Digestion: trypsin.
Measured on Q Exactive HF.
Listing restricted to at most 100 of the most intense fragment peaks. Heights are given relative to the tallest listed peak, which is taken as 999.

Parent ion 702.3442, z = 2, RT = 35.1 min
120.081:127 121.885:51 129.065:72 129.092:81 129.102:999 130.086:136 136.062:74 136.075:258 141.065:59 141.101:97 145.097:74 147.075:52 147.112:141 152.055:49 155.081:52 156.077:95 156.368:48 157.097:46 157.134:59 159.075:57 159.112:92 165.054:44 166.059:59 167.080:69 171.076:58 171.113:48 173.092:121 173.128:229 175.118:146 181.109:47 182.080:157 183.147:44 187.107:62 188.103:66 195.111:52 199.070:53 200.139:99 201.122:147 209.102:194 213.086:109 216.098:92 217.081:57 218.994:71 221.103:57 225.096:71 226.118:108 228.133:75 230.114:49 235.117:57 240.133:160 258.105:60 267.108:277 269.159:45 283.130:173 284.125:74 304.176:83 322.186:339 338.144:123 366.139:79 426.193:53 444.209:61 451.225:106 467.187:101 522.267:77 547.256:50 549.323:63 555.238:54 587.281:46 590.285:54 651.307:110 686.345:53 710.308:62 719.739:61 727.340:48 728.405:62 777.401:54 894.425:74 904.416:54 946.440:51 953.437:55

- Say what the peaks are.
  y1 = 182.08, y2 = 283.13, b3 = 322.19, b4 = 451.23, b5 = 522.27, b6 = 651.31, b8 = 894.43, b3-H2O = 304.18, a2 = 157.13, Imm-Y = 136.08

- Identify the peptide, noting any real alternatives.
  IAHEAEKDLNTY - very strong